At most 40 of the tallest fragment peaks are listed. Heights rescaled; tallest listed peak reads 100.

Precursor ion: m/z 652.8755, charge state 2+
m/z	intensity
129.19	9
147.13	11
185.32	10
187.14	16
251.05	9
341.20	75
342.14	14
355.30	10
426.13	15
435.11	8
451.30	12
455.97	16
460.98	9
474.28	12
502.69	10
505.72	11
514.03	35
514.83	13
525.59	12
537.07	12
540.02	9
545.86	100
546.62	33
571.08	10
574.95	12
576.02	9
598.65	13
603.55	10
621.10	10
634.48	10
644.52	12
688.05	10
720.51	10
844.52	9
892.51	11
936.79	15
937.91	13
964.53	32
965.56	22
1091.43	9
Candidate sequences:
#1 QPPRGPSAAAKPK (fairly high)
Theoretical neutral mass: 1303.7361 Da | Share of listed intensity explained: 14% | Bond coverage: 3 of 12 | Organism: Homo sapiens | Precursor neutral mass: 1303.736 Da | Residues the ladder does not order: Q1-S7, A9-P12
Fragment ions: 129.19 = y1-H2O; 147.13 = y1; 355.30 = y3-NH3; 451.30 = a4; 514.03 = y5; 720.51 = b7; 844.52 = b9-H2O

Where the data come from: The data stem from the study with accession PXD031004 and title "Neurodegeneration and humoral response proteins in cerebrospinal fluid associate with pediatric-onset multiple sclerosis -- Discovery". Sample organism: Homo sapiens. The sample: material: cerebrospinal fluid; time: first demyelinating attack. Protein digestion was performed with trypsin. Instrument | Orbitrap Fusion. MS2 resolution: low (0.5 m/z tolerance).